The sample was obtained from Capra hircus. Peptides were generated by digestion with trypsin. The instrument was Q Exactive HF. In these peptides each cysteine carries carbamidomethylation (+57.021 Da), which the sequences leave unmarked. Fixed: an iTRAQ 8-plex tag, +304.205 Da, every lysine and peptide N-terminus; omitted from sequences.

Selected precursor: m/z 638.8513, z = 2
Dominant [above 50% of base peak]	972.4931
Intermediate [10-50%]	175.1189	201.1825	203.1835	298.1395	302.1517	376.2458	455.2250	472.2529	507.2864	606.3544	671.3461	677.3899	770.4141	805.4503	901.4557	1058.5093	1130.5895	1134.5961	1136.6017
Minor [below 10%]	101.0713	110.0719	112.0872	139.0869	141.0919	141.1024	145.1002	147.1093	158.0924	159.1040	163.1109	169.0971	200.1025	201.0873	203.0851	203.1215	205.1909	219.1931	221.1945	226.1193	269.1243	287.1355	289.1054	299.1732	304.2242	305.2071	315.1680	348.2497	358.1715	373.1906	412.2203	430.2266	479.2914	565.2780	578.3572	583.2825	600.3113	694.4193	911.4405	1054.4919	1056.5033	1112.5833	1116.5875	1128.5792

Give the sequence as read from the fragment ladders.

Precursor m/z 638.8513, charge 2+, neutral mass 1275.688 Da.

The y ions, taken from the C-terminus, build up from water plus a proton (19.018):
y1 175.1189: +156.1011 = R
y 472.2529: +297.1340 = residues left unassigned
y 600.3113: +128.0584 = Q
y 671.3461: +71.0348 = A
y 770.4141: +99.0680 = V
y 901.4557: +131.0416 = M
Whole peptide (MH+) minus the last y ion: 375.24 = A with the terminal +304.21

b series, read from the N-terminus, beginning at a proton (1.007):
b1 376.2458: +375.2385 = A with the terminal +304.21
b2 507.2864: +131.0406 = M
b3 606.3544: +99.0680 = V
b4 677.3899: +71.0355 = A
b5 805.4503: +128.0604 = Q

From these steps alone: AMVAQ{297.1340}R.

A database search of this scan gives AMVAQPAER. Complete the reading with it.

297.1340 = PAE (calculated 297.132)
Whole peptide: calculated 1275.691 Da, measured 1275.688.

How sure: almost certain, 99%
Peak annotations: 101.0713 -> imm(Q); 112.0872 -> imm(R-17); 141.1024 -> int PA-28; 158.0924 -> y(1)-17; 169.0971 -> int PA; 175.1189 -> y(1); 200.1025 -> int AQ; 201.0873 -> int AE; 226.1193 -> int QP; 287.1355 -> y(2)-17; 298.1395 -> int PAE; 299.1732 -> int VAQ; 302.1517 -> int MVA; 348.2497 -> a(1); 358.1715 -> y(3)-17; 376.2458 -> b(1); 455.2250 -> y(4)-17; 472.2529 -> y(4); 479.2914 -> a(2); 507.2864 -> b(2); 578.3572 -> a(3); 583.2825 -> y(5)-17; 600.3113 -> y(5); 606.3544 -> b(3); 671.3461 -> y(6); 677.3899 -> b(4); 770.4141 -> y(7); 805.4503 -> b(5); 901.4557 -> y(8)